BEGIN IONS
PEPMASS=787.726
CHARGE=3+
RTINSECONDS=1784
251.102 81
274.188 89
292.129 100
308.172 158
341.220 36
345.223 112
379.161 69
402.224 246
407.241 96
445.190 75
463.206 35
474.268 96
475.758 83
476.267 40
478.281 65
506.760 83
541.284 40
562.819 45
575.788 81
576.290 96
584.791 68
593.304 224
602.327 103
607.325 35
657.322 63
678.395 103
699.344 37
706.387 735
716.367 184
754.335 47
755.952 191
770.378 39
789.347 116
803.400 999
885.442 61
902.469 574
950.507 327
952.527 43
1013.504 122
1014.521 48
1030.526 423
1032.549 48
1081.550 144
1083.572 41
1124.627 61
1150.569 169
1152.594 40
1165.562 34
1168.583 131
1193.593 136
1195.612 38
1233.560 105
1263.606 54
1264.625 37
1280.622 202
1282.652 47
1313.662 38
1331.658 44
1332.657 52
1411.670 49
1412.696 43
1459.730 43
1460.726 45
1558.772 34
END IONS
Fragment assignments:
m/z 274.188: y_2
m/z 345.223: y_3
m/z 474.268: y_4
m/z 602.327: y_5
m/z 716.367: y_6
m/z 803.400: y_7
m/z 902.469: y_8
m/z 1030.526: y_9
m/z 1193.593: y_10
m/z 1280.622: y_11
m/z 1411.670: y_12
m/z 308.172: b_3
m/z 407.241: b_4
m/z 478.281: b_5
m/z 593.304: b_6
m/z 706.387: b_7
m/z 402.224: b_8^2
m/z 950.507: b_9
m/z 475.758: b_9^2
m/z 1081.550: b_10
m/z 541.284: b_10^2
m/z 1168.583: b_11
m/z 584.791: b_11^2
m/z 1558.772: b_14
m/z 699.344: y_6-NH3
m/z 885.442: y_8-NH3
m/z 1013.504: y_9-NH3
m/z 506.760: y_9-H2O^2
m/z 1263.606: y_11-NH3
m/z 1150.569: b_11-H2O
m/z 575.788: b_11-H2O^2
m/z 657.322: b_12-H2O^2
m/z 678.395: a_7
m/z 251.102: int. SY
m/z 292.129: int. YQ
m/z 379.161: int. SYQ
m/z 576.290: b_11-H2O^2 isotope
Assignment: AHVVADLPFMSYQVSNQEAVR (99%)
PTMs: none
Cleavages seen: 17 of 20
Observed mass: 2360.156 Da
Order not shown by the fragments: A1-V3, V20-R21

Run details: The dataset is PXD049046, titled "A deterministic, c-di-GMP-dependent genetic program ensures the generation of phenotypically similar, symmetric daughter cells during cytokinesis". The sample was prepared from Myxococcus xanthus. The study asks how the diguanylate cyclase DmxA is recruited to the cell division site in Myxococcus xanthus and how its cytokinesis-timed c-di-GMP burst yields phenotypically similar daughter cells. Proximity labelling with miniTurbo-tagged baits (DmxA, FtsK) versus an sfGFP-miniTurbo control was used in cephalexin-treated cells to find divisome partners. The sample: material: cells; treatment: biotin 100 µM and cephalexin 35 µg/ml; time: 4 h; medium: 1% CTT liquid medium; extract: streptavidin enrichment of biotinylated proteins, on-bead tryptic digest. The proteins had been digested by trypsin. The peptide ions were fragmented by HCD; the mass spectrometer was Orbitrap Exploris 480.